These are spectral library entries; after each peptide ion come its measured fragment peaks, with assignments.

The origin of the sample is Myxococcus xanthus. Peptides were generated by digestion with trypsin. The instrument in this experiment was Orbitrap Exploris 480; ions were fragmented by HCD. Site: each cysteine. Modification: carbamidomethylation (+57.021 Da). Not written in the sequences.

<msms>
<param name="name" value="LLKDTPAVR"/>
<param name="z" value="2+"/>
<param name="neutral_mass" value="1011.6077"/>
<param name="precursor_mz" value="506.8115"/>
<x>262.120 263.140 273.138 277.120 282.050 283.050 283.110 289.162 290.166 293.124 303.173 312.252 332.194 333.192 334.180 339.652 373.680 384.723 385.214 386.770 390.211 393.727 396.702 414.248 442.279 443.234 446.274 447.224 448.233 449.248 449.761 450.274 450.786 457.728 460.252 470.298 472.292 474.754 481.531 484.246 489.252 497.253 497.805 498.277 498.789 499.033 499.306 503.284 518.269 526.216 543.327 564.288 571.342 574.330 621.790 623.314 628.348 629.350 640.341 657.337 658.352 673.400 678.301 708.393 715.367 734.349 735.335 743.425 748.345 752.360 767.366 783.419 786.451 791.388 797.369 800.441 801.432 802.438 898.418 899.508 900.454 914.435</x>
<y>7.9 8.8 2.8 8.0 2.6 3.6 4.2 18.7 19.1 2.6 2.7 2.6 10.9 6.6 5.6 6.1 5.3 5.2 27.1 2.7 3.8 93.9 2.9 11.6 36.3 9.2 25.3 18.7 5.2 4.8 3.7 29.2 17.7 3.2 7.3 8.6 3.3 7.7 3.5 3.1 4.9 7.0 7.1 4.5 4.3 4.1 4.4 5.7 34.3 2.8 51.7 13.4 3.1 6.9 2.9 32.5 3.5 5.1 5.2 6.7 100.0 4.5 43.4 6.7 12.2 7.6 7.2 5.0 2.9 27.2 4.0 5.2 83.0 11.5 3.5 4.6 3.6 5.8 5.1 4.0 3.1 3.6</y>
<ion>"" "" "" "" "" "" "" "" "" "" "" "" "" "" "" "" "" "y7-H2O++" "y7-NH3++" "" "" "y7++" "" "" "y4" "" "" "" "" "" "" "y8++" "" "" "" "b4" "" "" "" "" "" "" "prec-H2O++" "" "" "" "" "" "" "" "y5" "" "b5" "" "" "" "" "" "y6-H2O" "" "y6" "" "" "" "" "" "" "" "" "" "" "" "y7" "" "" "" "" "" "" "" "" ""</ion>
</msms>
Reliability: 99%

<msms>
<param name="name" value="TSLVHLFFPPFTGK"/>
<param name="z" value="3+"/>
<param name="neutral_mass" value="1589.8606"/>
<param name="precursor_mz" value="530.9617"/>
<x>251.150 258.041 305.182 323.680 350.218 385.728 437.253 549.301 595.821 596.326 628.341 636.975 646.353 651.388 745.418 793.432 798.452 940.488 1053.578</x>
<y>19.0 9.8 16.2 45.6 13.2 9.7 12.0 58.9 15.4 26.9 15.3 10.7 100.0 20.0 25.0 25.6 33.4 24.6 24.3</y>
<ion>"internal-HL" "" "y3" "y6++" "internal-LVH" "" "internal-SLVH" "y5" "y10++" "" "y6-H2O" "" "y6" "b6" "y13++" "y7" "b7" "y8" "y9"</ion>
</msms>
Reliability: 99%

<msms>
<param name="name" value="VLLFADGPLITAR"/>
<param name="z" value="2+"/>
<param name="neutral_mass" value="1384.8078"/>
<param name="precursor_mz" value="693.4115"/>
<x>261.124 261.157 261.702 263.105 284.126 302.134 310.156 311.171 314.172 324.176 326.241 347.206 359.236 362.171 364.151 369.200 416.263 427.257 445.248 446.240 449.201 461.235 463.218 473.758 474.253 508.270 515.332 526.274 536.781 544.279 546.216 562.293 564.232 580.296 581.282 593.322 602.329 618.283 628.405 645.291 663.298 668.323 669.327 670.427 675.377 676.368 678.395 711.403 727.448 735.422 736.412 744.358 762.365 770.414 776.371 784.397 786.396 792.437 799.349 800.358 811.420 812.440 825.432 842.472 843.464 844.450 857.445 875.451 879.965 889.486 898.448 899.418 913.507 927.586 928.582 934.444 946.503 1014.511 1015.509 1033.544 1060.576 1072.552 1073.560 1090.562 1119.524 1173.665 1174.686 1183.584 1185.618 1203.651</x>
<y>9.6 11.5 5.2 5.6 8.8 14.4 6.4 6.3 10.8 6.2 27.4 14.0 8.3 22.2 25.0 12.0 46.6 13.5 81.4 9.1 7.1 6.1 13.1 19.1 9.3 9.7 31.6 7.2 10.5 6.7 7.5 6.3 8.5 8.6 16.2 8.2 9.7 7.3 7.7 17.4 26.0 7.6 16.0 14.2 13.4 8.3 26.7 6.0 52.5 38.0 7.9 21.0 27.4 7.5 7.9 6.1 8.9 56.1 10.8 16.8 7.2 7.8 13.1 51.2 15.8 8.3 11.6 16.5 8.6 100.0 8.6 9.0 65.8 11.5 15.7 19.9 46.9 7.0 7.1 28.0 51.1 15.1 15.7 76.7 11.3 21.8 10.8 7.8 7.5 24.1</y>
<ion>"" "" "" "" "" "" "" "" "" "" "b3" "y3" "" "" "" "" "" "" "" "" "" "" "" "" "" "" "" "" "" "" "" "" "" "" "" "" "" "" "" "" "" "" "" "y6" "" "" "" "" "y7" "" "" "" "" "" "" "" "" "" "" "" "" "" "y8-NH3" "y8" "" "" "" "" "" "" "" "" "y9" "" "" "" "" "" "" "" "y10" "" "" "" "" "y11" "" "" "" ""</ion>
</msms>
Reliability: 99%